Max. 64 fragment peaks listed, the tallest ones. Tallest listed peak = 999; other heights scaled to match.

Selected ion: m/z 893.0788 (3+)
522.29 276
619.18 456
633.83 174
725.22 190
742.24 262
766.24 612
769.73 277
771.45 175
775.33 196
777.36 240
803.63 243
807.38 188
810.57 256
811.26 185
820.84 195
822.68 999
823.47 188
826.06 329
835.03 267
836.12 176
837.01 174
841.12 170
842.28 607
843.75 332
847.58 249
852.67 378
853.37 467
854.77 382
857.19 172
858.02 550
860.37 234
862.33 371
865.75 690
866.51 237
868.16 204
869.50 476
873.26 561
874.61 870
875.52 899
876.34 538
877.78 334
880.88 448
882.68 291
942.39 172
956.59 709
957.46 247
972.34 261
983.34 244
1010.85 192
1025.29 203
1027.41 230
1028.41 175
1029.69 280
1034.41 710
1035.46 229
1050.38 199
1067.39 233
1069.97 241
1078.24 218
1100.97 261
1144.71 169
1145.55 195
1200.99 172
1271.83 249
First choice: EVGLDDIYEPQDYLNFFC(+57.02)LGNR, probability 90%
PTMs: carbamidomethylation on C18; Theoretical neutral mass: 2676.2166 Da; Precursor error: -0.8 ppm; Bonds covered: 6 of 21; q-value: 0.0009; Neutral mass: 2676.215 Da
Fragment annotation: 619.18 -> y5, 742.24 -> b7, 766.24 -> y6, 822.68 -> y13 2+, 826.06 -> b14 2+, 956.59 -> b16 2+, 1025.29 -> y16 2+, 1027.41 -> y8, 1028.41 -> y8 iso1, 1034.41 -> b9, 1035.46 -> b9 iso1

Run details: The digest was prepared with trypsin. Fragmentation type: CID. Expect fragment mass errors of up to 0.5 m/z.